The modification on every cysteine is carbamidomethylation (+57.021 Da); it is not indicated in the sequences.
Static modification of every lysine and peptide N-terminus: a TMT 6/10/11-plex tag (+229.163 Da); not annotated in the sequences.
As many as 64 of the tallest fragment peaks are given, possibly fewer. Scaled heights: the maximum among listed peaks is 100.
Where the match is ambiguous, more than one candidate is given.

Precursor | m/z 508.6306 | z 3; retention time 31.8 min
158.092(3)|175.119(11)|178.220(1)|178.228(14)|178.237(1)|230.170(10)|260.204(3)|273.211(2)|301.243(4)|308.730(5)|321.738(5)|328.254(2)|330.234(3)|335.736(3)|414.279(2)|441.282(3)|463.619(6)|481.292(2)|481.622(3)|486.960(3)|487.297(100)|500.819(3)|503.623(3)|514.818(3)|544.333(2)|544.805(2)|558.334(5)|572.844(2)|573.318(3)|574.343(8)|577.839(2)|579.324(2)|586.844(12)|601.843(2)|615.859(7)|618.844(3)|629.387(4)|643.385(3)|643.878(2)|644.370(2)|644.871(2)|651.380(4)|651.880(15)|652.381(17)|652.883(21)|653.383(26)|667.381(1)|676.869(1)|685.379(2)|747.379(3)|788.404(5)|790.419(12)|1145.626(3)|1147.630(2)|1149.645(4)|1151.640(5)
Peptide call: M[+15.9949]KPNFSGLR (confidence 90%)
PTMs: oxidation on M1
Formula: C62[13C]8H116N16[15N]2O17S
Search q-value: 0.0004
From protein: Carbonyl reductase 2 like 1 (Cbr2l1, A0A8I5ZMP5)
Position in protein: 39-47
Species: Rattus norvegicus
Stretches of unproven order: P3-N4, F5-G7
Ions assigned: 487.297 [prec-CH4SO+++], 790.419 [y7], 175.119 [y1], 230.170 [tag ion], 574.343 [y8++], 158.092 [y1-NH3], 618.844 [b7++], 579.324 [y5]

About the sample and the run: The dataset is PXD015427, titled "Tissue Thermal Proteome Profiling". Organism(s): Rattus norvegicus. Protease for the digest: trypsin. Instrument used: Q Exactive. Fragmentation used: HCD.